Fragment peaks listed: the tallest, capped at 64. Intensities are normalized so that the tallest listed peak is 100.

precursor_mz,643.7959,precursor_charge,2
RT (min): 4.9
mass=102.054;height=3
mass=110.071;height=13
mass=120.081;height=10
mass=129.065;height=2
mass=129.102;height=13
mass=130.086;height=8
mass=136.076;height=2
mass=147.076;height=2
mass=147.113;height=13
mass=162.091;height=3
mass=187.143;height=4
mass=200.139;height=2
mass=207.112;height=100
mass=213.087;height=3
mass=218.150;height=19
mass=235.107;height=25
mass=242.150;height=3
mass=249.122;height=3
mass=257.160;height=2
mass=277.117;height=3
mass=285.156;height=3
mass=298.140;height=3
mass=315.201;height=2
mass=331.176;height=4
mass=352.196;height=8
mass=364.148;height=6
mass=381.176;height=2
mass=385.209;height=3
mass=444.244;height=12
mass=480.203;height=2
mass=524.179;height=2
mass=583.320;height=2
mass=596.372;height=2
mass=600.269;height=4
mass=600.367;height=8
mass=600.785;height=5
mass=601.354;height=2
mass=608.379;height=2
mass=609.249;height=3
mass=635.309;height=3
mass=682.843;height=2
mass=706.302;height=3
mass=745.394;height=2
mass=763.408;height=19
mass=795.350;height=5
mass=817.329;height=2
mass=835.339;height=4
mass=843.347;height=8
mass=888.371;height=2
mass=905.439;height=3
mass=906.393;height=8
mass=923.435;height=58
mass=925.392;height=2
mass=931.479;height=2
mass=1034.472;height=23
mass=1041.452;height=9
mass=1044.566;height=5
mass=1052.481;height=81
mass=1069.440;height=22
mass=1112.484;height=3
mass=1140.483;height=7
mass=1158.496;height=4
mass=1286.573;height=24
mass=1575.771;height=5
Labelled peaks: 147.113 -> y_1 +K; 218.150 -> y_2 +A; 444.244 -> y_4 +PE; 763.408 -> y_6 +YR; 923.435 -> y_7 +C(+57.02); 1052.481 -> y_8 +E; 235.107 -> b_2 +SF; 364.148 -> b_3 +E; 524.179 -> b_4 +C(+57.02); 843.347 -> b_6 +YR; 1069.440 -> b_8 +PE; 1140.483 -> b_9 +A; 129.102 -> y_1-18; 130.086 -> y_1-17; 200.139 -> y_2-18; 583.320 -> y_5-17; 745.394 -> y_6-18; 1034.472 -> y_8-18; 207.112 -> a_2; 1112.484 -> a_9; 1286.573 -> precursor; 249.122 -> int(FE-28); 277.117 -> int(FE); 298.140 -> int(PEA); 480.203 -> int(C(+57.02)YR); 102.054 -> Imm-E; 120.081 -> Imm-F; 136.076 -> Imm-Y
Leading candidate: SFEC(+57.02)YRPEAK (0.99)
Theoretical neutral mass: 1285.5761 Da | Mass error: +0.9 ppm | Explained intensity: 78% | Backbone bonds with an ion: 6 of 9 | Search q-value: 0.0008 | Precursor neutral mass: 1285.577 Da | Stretches of unproven order: S1-F2, Y5-R6, P7-E8

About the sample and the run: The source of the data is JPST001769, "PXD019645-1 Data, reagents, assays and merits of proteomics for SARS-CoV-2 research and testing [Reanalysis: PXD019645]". Digest: trypsin. Instrument = Orbitrap Fusion Lumos.